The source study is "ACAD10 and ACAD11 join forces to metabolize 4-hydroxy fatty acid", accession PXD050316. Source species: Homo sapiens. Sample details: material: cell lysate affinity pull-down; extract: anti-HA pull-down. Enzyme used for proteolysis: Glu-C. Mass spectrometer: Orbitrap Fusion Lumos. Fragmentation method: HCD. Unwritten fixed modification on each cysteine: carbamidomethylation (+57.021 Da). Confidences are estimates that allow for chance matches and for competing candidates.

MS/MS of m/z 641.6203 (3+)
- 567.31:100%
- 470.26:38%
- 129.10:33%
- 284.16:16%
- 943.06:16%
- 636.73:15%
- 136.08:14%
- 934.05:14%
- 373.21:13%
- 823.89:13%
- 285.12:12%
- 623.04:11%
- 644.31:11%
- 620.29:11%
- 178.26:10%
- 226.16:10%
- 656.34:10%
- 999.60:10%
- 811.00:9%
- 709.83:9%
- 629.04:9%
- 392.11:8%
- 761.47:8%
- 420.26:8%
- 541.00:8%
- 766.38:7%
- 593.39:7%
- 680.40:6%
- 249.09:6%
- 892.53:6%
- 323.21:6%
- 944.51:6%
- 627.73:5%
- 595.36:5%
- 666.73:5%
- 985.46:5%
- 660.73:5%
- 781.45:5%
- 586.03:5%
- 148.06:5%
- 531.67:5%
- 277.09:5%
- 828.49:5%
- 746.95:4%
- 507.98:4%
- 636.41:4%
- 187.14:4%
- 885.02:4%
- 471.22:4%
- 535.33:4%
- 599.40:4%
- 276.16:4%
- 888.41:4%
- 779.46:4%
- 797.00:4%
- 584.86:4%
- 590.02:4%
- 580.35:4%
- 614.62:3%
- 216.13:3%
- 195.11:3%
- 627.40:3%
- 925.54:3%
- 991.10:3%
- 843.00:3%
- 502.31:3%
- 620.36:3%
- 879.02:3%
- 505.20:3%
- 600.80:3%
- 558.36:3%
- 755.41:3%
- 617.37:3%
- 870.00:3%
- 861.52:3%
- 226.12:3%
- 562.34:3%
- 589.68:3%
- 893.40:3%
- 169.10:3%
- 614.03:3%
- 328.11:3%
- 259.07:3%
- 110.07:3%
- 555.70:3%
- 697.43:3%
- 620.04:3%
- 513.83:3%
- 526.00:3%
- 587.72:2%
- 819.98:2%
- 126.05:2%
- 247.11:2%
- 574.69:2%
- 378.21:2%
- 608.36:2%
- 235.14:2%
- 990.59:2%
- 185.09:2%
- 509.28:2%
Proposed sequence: M[Oxidation]EDLMSSKDDVGKSVHE, near certain
Modified residues: oxidation on M1
Chemical formula: C77H127N21O32S2
Theoretical neutral mass: 1921.8397 Da
Mass error: -0.3 ppm
Intensity explained: 19%
Bond coverage: 11 of 16
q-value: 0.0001
Residues whose order the peaks leave open: M1-E2, S7-K8, G12-K13, S14-V15
Peak labels: 110.07 immonium H, 148.06 y1, 249.09 a2, 259.07 b2-H2O, 277.09 b2, 285.12 y2, 328.11 b3-CH4SO, 378.21 y7++, 392.11 b3, 471.22 y4, 505.20 b4, 600.80 y11++, 620.29 precursor-CH4SO+++, 644.31 y12++, 656.34 y6, 709.83 y13++, 755.41 y7, 766.38 y14++, 823.89 y15++, 888.41 b16++, 985.46 y9